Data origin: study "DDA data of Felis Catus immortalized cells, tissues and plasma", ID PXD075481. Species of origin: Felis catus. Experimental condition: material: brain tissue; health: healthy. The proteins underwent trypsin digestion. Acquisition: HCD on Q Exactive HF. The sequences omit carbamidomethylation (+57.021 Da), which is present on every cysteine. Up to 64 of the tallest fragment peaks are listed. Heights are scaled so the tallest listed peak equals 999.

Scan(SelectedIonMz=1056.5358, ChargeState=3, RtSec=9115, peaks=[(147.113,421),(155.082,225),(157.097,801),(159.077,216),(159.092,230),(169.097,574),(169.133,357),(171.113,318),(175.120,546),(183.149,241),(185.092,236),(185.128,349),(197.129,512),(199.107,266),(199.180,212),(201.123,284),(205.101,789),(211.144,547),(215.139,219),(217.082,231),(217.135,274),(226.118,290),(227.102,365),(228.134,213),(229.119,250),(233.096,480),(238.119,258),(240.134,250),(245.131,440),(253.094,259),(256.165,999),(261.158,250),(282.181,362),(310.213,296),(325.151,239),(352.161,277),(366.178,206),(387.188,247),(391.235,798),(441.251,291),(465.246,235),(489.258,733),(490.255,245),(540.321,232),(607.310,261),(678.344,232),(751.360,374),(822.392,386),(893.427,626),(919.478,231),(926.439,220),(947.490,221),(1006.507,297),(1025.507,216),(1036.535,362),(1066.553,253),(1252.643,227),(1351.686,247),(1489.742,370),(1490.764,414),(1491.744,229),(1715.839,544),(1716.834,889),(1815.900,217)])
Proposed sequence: TMTGLDTPVLMVIKDSDGQVFGALASEPFK (prob. 60%)
Observed mass: 3166.586 Da
Peaks accounted for:
* 147.113 = y1
* 205.101 = a2
* 233.096 = b2
* 391.235 = y3
* 607.310 = y5
* 678.344 = y6
* 919.478 = y9
* 1066.553 = y10